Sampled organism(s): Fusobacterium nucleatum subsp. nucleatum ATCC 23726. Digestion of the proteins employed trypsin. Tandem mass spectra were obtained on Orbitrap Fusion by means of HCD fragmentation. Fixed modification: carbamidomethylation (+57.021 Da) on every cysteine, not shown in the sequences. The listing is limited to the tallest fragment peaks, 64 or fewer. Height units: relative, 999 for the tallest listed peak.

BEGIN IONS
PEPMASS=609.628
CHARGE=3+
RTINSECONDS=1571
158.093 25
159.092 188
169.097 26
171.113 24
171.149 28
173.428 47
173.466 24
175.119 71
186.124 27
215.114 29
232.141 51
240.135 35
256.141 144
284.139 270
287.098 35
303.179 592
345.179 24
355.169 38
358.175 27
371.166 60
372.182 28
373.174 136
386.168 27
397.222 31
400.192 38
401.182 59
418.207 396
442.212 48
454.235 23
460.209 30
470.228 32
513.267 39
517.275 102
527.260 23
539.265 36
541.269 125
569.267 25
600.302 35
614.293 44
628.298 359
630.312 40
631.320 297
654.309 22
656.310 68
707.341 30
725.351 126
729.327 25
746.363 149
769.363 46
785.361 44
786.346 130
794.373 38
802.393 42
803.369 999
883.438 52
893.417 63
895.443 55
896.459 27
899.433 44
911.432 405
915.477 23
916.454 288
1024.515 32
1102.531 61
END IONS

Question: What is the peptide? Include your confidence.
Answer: KEDPASPWLGDNVN[Deamidated]AGR
Confidence in the match: very strong, 99%

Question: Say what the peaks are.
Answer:
158.093	y1-NH3
159.092	imm. W
169.097	PA internal
171.113	LG internal
175.119	y1
215.114	y2-NH3
232.141	y2
240.135	b2-H2O
284.139	PW internal
287.098	GDN internal
303.179	y3
345.179	a3
373.174	b3
386.168	GDNV internal
401.182	y4-NH3
418.207	y4
442.212	ASPW internal
470.228	b4
513.267	a5
517.275	y5
539.265	PASPW internal
541.269	b5
600.302	y11(2+)
614.293	y6-NH3
628.298	b6
631.320	y6
707.341	b7-H2O
725.351	b7
729.327	y7-NH3
786.346	y8-NH3
803.369	y8
883.438	a8
893.417	b8-H2O
899.433	y9-NH3
911.432	b8
916.454	y9
1024.515	b9
1102.531	y10